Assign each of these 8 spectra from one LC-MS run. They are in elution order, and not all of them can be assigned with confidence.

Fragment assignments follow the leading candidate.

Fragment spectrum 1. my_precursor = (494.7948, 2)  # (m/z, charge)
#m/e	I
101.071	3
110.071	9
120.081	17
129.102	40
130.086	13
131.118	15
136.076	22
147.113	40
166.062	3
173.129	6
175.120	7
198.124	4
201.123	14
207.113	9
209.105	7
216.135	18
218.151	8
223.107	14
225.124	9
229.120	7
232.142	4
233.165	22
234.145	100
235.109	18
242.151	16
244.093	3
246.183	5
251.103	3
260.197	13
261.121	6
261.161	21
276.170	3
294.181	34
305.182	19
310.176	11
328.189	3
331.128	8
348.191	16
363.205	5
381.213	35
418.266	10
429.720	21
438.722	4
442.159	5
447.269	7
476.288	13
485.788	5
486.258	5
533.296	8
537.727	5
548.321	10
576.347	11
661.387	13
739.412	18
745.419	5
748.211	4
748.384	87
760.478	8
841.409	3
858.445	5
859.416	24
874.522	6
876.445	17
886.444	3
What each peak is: y1 = 175.120; a2 = 201.123; b2 = 229.120; b3-H2O = 310.176; b3 = 328.189; y4 = 447.269; p-H2O(2+) = 485.788; y5 = 548.321; y7 = 760.478
Best candidate: EVVLTGSKR
P(correct): 0.55
Lower-ranked matches: -
Measured neutral mass: 987.575 Da

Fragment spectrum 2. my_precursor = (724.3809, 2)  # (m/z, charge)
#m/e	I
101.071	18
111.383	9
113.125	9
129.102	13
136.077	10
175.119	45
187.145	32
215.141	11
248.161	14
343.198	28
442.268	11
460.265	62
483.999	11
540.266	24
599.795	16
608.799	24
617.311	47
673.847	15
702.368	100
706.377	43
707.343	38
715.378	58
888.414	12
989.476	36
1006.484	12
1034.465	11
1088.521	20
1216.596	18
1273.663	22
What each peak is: imm. Q = 101.071; y1 = 175.119; a2 = 187.145; b2 = 215.141; b3 = 343.198; b4 = 442.268; y3 = 460.265; y10-NH3(2+) = 608.799; y10(2+) = 617.311; y11(2+) = 673.847; p-H2O(2+) = 715.378; y7-NH3 = 888.414; y8-NH3 = 989.476; y8 = 1006.484; y9-NH3 = 1088.521; y10-NH3 = 1216.596; b11 = 1273.663
Best candidate: TIQVTQTTDRER
P(correct): 0.95
Lower-ranked matches: -
Calculated monoisotopic mass: 1446.7427 Da | Measured neutral mass: 1446.747 Da | Order taken from the database: T5-D9, R10-E11

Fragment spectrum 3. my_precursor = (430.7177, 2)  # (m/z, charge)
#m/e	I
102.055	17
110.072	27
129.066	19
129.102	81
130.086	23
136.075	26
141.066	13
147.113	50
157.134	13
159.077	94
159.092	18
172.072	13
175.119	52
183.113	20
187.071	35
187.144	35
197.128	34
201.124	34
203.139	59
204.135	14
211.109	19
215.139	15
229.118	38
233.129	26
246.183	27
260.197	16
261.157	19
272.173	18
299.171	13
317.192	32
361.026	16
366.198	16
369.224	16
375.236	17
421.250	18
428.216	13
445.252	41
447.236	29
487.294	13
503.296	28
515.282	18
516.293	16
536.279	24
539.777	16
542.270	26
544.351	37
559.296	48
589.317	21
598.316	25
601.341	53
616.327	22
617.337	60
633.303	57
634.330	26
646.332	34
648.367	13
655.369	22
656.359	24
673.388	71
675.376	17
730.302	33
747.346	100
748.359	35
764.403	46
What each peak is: imm. E = 102.055; y1-H2O = 129.102; y1-NH3 = 130.086; y1 = 147.113; imm. W = 159.092; b2-NH3 = 211.109; y2 = 261.157; y3 = 447.236; y5 = 633.303; y6 = 747.346
Best candidate: INGEWNK
P(correct): 0.80
Lower-ranked matches: -
Measured neutral mass: 859.421 Da
Further peaks fit a co-eluting peptide: KSGEITLNGAAAR, charge 3, m/z 429.91; its peaks: y1 = 175.119; y3 = 317.192; y5 = 445.252; b5 = 515.282; y6 = 559.296

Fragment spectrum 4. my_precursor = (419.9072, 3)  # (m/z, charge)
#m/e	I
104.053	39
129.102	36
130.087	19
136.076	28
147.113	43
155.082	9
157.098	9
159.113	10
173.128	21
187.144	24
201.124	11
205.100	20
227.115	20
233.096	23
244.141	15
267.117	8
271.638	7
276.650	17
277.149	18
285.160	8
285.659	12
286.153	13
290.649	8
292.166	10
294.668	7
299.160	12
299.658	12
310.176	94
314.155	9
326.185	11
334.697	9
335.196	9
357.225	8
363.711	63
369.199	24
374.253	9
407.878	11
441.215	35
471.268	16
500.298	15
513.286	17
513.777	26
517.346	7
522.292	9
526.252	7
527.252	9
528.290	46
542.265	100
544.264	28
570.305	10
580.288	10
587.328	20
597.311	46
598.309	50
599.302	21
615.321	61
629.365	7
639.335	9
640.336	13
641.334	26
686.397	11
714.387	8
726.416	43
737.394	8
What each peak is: a2 = 187.144; y8-H2O(2+) = 513.286; y8-NH3(2+) = 513.777; y4 = 517.346; y8(2+) = 522.292
Best candidate: TLQNHFTLKR
P(correct): 0.25
Lower-ranked matches: -
Measured neutral mass: 1256.700 Da

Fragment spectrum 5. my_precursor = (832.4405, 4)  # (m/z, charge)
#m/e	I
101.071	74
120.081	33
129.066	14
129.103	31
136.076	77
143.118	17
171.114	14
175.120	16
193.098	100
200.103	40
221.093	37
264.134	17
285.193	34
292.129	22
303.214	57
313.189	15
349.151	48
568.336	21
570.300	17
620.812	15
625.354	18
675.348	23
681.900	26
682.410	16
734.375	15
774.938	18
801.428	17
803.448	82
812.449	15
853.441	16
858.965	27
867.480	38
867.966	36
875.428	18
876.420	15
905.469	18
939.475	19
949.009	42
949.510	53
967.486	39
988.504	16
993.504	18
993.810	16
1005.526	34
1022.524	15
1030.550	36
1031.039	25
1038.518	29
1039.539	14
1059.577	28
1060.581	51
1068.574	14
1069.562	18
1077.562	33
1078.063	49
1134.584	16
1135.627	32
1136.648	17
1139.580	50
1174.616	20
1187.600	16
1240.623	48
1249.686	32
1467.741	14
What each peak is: -
Best candidate: unassigned
Measured neutral mass: 3325.733 Da

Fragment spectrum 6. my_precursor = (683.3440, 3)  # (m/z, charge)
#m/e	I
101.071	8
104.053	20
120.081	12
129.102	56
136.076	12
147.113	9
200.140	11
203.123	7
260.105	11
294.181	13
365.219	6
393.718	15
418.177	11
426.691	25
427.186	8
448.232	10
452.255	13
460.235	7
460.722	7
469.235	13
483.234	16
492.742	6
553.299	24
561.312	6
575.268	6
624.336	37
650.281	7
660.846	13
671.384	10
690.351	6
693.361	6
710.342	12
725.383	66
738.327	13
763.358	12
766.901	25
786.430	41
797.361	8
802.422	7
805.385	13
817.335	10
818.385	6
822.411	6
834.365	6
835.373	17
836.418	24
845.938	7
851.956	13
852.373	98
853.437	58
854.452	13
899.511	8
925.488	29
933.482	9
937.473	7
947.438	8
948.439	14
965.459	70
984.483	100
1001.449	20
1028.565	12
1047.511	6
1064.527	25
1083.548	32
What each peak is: imm. Q = 101.071; imm. F = 120.081; imm. Y = 136.076; y3 = 448.232; y6 = 797.361; b6 = 805.385; b7 = 933.482; y8 = 1001.449
Best candidate: YREQLDKIGFSFDWSR selected as M+1
P(correct): 0.80
Lower-ranked matches: -
Measured neutral mass: 2047.010 Da (M+1 peak)

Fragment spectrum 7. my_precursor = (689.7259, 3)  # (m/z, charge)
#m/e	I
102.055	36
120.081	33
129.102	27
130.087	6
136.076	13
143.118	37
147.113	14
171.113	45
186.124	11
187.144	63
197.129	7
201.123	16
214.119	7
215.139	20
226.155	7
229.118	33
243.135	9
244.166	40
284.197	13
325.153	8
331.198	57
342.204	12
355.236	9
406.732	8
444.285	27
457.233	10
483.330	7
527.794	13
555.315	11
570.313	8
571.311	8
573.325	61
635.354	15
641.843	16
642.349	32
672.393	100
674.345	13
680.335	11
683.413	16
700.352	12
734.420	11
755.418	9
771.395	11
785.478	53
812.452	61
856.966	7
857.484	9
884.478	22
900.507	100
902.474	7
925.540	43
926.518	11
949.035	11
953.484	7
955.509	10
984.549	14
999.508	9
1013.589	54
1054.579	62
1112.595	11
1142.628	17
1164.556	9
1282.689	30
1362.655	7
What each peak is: -
Best candidate: not identified
Measured neutral mass: 2066.156 Da

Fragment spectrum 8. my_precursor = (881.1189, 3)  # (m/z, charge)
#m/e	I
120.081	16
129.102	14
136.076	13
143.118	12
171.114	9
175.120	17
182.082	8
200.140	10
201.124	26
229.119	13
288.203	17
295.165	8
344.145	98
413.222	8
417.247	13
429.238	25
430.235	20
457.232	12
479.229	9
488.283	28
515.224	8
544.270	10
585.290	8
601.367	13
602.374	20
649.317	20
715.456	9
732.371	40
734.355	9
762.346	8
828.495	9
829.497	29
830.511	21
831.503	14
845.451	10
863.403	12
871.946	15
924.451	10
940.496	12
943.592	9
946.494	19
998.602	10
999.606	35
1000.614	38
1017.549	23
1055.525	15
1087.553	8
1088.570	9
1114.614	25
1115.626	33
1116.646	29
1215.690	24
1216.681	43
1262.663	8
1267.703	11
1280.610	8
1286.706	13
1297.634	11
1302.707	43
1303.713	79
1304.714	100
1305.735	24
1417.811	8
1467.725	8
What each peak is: -
Best candidate: no reliable match
Measured neutral mass: 2640.335 Da

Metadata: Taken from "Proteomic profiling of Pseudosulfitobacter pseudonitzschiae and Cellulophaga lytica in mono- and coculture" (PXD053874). Species in the dataset: Cellulophaga lytica and Pseudosulfitobacter pseudonitzschiae. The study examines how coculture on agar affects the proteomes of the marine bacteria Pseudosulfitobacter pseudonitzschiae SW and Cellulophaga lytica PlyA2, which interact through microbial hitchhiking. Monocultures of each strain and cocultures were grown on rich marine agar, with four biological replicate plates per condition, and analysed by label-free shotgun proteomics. Recorded for this sample: material: cells from agar colonies; medium: RMAR agar (1.2% agar). Enzyme: trypsin. These are HCD spectra acquired on Orbitrap Exploris 480.